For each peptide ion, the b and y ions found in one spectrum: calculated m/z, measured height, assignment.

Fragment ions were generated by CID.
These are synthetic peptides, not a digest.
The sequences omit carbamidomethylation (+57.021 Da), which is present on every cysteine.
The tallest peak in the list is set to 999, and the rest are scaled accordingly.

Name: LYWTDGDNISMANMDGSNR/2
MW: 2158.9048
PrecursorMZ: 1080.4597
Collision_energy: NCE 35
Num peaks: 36
376.194 14 y3
433.215 464 y4
463.234 98 b3
498.205 28 y9++
548.242 253 y5
564.282 70 b4
598.263 28 y11++
655.285 28 y12++
679.309 324 b5
712.798 42 y13++
736.330 56 b6
741.309 42 y14++
793.326 619 y7
798.823 42 y15++
849.346 183 y16++
851.357 141 b7
864.363 929 y8
942.386 999 y17++
965.400 169 b8
995.403 689 y9
1023.918 141 y18++
1082.435 56 y10
1165.516 253 b10
1195.519 267 y11
1296.557 197 b11
1309.562 394 y12
1367.594 239 b12
1424.589 113 y13
1481.611 492 y14
1596.638 225 y15
1612.677 84 b14
1697.685 225 y16
1727.704 84 b15
1784.725 14 b16
1871.757 28 b17
1985.800 70 b18

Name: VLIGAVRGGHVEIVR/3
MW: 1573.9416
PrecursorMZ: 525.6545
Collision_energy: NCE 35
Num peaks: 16
213.160 118 b2
326.244 12 b3
387.271 12 y3
412.261 12 b9++
433.746 12 y8++
480.791 47 b10++
511.796 24 y9++
516.314 71 y4
561.331 71 y10++
594.846 12 b12++
596.849 59 y11++
615.382 35 y5
625.360 494 y12++
681.902 999 y13++
738.444 71 y14++
823.515 24 b9

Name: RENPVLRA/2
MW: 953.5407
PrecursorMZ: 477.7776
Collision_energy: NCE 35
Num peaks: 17
246.156 30 y2
249.127 20 b4++
278.184 20 y5++
286.151 120 b2
298.661 30 b5++
355.203 40 b6++
359.240 40 y3
399.727 30 y7++
400.194 330 b3
433.254 999 b7++
458.309 20 y4
497.247 10 b4
555.361 220 y5
596.315 390 b5
669.404 270 y6
709.399 310 b6
798.447 190 y7

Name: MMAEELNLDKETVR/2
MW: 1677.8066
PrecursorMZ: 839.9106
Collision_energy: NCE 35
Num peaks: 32
263.088 60 b2
274.187 20 y2
334.125 80 b3
375.235 200 y3
463.168 80 b4
487.767 10 y8++
504.278 230 y4
544.309 90 y9++
592.211 90 b5
608.830 210 y10++
632.373 849 y5
652.797 10 b11++
673.352 170 y11++
703.321 10 b12++
705.295 100 b6
708.870 999 y12++
747.400 539 y6
774.390 310 y13++
819.338 70 b7
860.484 350 y7
932.422 110 b8
974.527 859 y8
1047.448 200 b9
1087.611 619 y9
1175.543 40 b10
1216.653 340 y10
1304.586 130 b11
1345.696 150 y11
1405.634 20 b12
1416.733 190 y12
1504.702 70 b13
1547.773 20 y13

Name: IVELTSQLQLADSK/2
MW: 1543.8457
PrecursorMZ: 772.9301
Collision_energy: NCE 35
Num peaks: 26
234.145 122 y2
342.202 195 b3
349.172 463 y3
387.721 24 y7++
420.209 341 y4
455.286 171 b4
495.267 24 y9++
533.293 682 y5
545.791 171 y10++
556.334 219 b5
602.333 49 y11++
643.366 219 b6
661.352 585 y6
666.854 390 y12++
716.388 49 y13++
884.509 463 b8
902.494 853 y8
989.526 999 y9
1012.567 487 b9
1090.574 804 y10
1125.651 439 b10
1196.688 682 b11
1203.658 317 y11
1311.715 317 b12
1332.701 317 y12
1398.747 97 b13

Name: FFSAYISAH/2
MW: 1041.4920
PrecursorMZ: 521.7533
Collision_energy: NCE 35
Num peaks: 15
227.114 10 y2
295.144 350 b2
295.650 50 y5++
314.146 80 y3
382.176 70 b3
427.230 130 y4
448.219 20 y8++
453.213 50 b4
590.293 230 y5
616.277 60 b5
661.330 110 y6
729.361 60 b6
748.362 999 y7
816.393 10 b7
895.431 20 y8

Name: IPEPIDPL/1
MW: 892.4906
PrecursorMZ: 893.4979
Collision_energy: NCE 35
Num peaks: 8
340.187 50 b3
344.182 40 y3
437.239 80 b4
550.324 40 b5
554.318 260 y5
665.350 999 b6
683.361 20 y6
780.414 70 y7

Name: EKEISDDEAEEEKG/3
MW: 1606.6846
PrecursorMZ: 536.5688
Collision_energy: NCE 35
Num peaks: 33
204.134 110 y2
231.613 50 y4++
258.145 40 b2
294.155 30 b5++
296.135 130 y5++
331.653 320 y6++
333.177 230 y3
387.187 90 b3
396.175 60 y7++
409.182 30 b7++
453.688 140 y8++
462.219 609 y4
473.704 200 b8++
500.271 699 b4
509.222 290 b9++
511.201 390 y9++
554.717 440 y10++
573.743 300 b10++
587.304 90 b5
591.262 999 y5
611.260 70 y11++
638.265 170 b11++
662.299 729 y6
675.781 80 y12++
702.330 230 b6
766.834 160 b13++
791.342 150 y7
817.357 70 b7
906.369 80 y8
946.400 110 b8
1017.437 60 b9
1021.396 20 y9
1146.480 10 b10

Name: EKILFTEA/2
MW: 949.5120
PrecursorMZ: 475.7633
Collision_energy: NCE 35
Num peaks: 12
219.098 105 y2
316.194 18 b5++
320.145 421 y3
371.229 35 b3
431.239 526 b7++
467.214 999 y4
484.313 140 b4
580.298 88 y5
631.381 105 b5
693.382 88 y6
732.429 53 b6
861.472 35 b7

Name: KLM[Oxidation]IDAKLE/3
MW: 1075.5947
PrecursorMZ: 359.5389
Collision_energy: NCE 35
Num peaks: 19
148.060 80 y1
195.123 110 y3++
230.642 110 y4++
242.186 70 b2
251.657 40 b4++
261.145 90 y2
288.155 210 y5++
309.170 679 b5++
344.697 190 y6++
389.222 699 b3
408.736 40 b7++
418.215 80 y7++
460.277 999 y4
465.278 110 b8++
474.757 230 y8++
502.306 230 b4
575.304 360 y5
617.333 50 b5
688.370 10 b6

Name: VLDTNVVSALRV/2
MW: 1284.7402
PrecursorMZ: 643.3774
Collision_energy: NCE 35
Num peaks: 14
274.187 140 y2
387.271 70 y3
429.234 40 b4
458.309 100 y4
543.277 160 b5
545.341 420 y5
584.838 999 b11++
593.843 40 y11++
741.414 100 b7
743.477 50 y7
828.446 40 b8
857.520 60 y8
899.483 40 b9
1012.567 110 b10